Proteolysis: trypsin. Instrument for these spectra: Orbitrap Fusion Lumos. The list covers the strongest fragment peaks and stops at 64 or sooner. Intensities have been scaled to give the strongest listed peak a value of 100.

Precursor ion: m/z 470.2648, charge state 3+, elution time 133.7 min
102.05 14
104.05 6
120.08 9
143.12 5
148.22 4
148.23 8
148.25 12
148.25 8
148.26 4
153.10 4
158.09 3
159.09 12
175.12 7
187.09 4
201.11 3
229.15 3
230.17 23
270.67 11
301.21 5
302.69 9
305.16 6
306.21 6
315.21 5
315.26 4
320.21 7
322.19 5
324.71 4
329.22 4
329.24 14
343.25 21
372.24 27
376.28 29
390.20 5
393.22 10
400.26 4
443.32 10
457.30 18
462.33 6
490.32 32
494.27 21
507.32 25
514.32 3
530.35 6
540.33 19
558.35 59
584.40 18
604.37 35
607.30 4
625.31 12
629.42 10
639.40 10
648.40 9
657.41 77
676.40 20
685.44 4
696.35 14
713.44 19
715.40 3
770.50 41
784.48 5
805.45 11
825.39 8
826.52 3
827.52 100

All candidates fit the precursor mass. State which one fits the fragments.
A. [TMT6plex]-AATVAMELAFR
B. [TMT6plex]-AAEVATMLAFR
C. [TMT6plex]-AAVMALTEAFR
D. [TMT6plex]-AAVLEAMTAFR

Choose D, [TMT6plex]-AAVLEAMTAFR.

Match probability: 99%
Matched peaks:
- 372.24: b2
- 230.17: tag ion
- 494.27: y4
- 713.44: b5
- 584.40: b4
- 696.35: y6
- 102.05: E immonium
- 625.31: y5
- 443.32: a3
- 393.22: y3
- 120.08: F immonium
- 825.39: y7
- 175.12: y1
- 104.05: M immonium
- 305.16: y2-NH3
- 784.48: b6
- 322.19: y2
- 301.21: b1
- 607.30: y5-H2O
- 158.09: y1-NH3